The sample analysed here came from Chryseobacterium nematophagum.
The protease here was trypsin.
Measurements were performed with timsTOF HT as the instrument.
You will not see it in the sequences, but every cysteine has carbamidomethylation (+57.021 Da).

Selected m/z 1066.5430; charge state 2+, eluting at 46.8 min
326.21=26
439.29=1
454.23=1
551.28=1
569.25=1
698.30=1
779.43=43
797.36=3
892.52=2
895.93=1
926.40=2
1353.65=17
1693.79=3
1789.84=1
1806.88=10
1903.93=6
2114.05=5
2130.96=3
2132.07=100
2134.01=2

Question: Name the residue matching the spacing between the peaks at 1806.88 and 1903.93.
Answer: The interval measures 97.05 and matches proline (P), residue mass 97.05.

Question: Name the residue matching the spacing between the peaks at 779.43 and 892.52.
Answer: Observed 113.09, residue mass 113.08, matched to leucine or isoleucine (L/I).

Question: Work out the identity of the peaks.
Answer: y3 (326.21), y4 (439.29), y7 (779.43), y8 (892.52), b5 (569.25), b6 (698.30), b7 (797.36), b8 (926.40), b12 (1353.65), b15 (1693.79), b16 (1806.88), b17 (1903.93), b16-NH3 (1789.84), parent (2132.07), internal IPEN (454.23), internal PENLP (551.28)

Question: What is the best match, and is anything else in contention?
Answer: SHCIAEVEKDAIPENLPPL
Confidence: 99%
Other possibilities: none found

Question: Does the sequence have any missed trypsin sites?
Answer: The count is 1, after K9.

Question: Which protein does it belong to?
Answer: Albumin (ALB, P02769, Bos taurus), residues 310 to 328.

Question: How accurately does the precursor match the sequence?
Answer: By calculation the m/z is 1066.5383, which means an error of +4.4 ppm.

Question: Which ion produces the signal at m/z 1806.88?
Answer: Ion: b16. m/z: 1806.88. Corresponds to the first 16 residues (SHCIAEVEKDAIPENL), charge 1+.